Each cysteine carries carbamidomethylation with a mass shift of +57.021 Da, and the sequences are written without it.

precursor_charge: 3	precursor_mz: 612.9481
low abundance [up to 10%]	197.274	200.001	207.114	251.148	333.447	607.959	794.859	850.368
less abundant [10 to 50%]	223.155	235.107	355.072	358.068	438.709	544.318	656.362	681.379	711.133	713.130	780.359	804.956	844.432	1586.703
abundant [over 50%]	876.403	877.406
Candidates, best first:
1. HIYDDSDFYHQQLR (confidence 0.90)
Molecular formula: C82H113N23O26
Theoretical neutral mass: 1835.8227 Da
Precursor mass error: -0.1 ppm
Matched intensity: 23%
Backbone bonds with an ion: 4 of 13
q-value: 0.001
Protein match: Protein Aatf (Aatf, Q9VM95)
Organism: Drosophila melanogaster
Precursor neutral mass: 1835.822 Da
Residues the ladder does not order: H1-I2, Y3-F8, Q11-R14
Peaks accounted for:
544.318 → y4
681.379 → y5
844.432 → y6
1586.703 → y12
251.148 → b2
223.155 → a2

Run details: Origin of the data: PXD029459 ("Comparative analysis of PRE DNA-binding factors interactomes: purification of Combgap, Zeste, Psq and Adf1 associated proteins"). Sample species: Drosophila melanogaster. S2 nuclear extract immunoprecipitated with antibody-coupled protein A Sepharose, SDS elution, TCA precipitation, SDC reduction/alkylation, trypsin digestion, SDB-RPS StageTip cleanup; nanoLC C18 reverse phase, Orbitrap Fusion Lumos, DDA with HCD. Experimental condition: strain: S2 cells; material: nuclear extract; extract: immunoprecipitation eluate. The digestion used trypsin. Tandem mass spectra were obtained on Orbitrap Fusion Lumos.